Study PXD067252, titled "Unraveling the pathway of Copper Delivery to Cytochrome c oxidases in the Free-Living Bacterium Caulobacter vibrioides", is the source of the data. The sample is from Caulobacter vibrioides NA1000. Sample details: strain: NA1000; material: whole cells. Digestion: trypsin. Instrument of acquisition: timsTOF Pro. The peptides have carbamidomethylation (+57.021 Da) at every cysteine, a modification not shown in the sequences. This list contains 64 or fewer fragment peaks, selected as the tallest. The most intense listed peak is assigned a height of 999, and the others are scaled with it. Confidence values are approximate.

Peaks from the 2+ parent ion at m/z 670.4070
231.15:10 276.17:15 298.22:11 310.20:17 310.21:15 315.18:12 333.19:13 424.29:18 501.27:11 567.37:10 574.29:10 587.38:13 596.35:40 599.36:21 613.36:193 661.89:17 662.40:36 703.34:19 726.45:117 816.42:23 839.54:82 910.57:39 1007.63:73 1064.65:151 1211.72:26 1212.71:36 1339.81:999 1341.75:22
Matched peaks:
  613.36 y5
  726.45 y6 +L
  839.54 y7 +L
  910.57 y8 +A
  1007.63 y9 +P
  1064.65 y10 +G
  1211.72 y11 +F
  276.17 b2 +KF
  333.19 b3 +G
  315.18 b3-H2O
  661.89 prec-NH3^2
  1339.81 prec
  310.21 int(LPV)
  1212.71 y11 iso1
Likeliest peptide: KFGPALLPVIER
Assignment confidence: 0.99
Monoisotopic mass: 1338.8024 Da; Taxon: Caulobacter vibrioides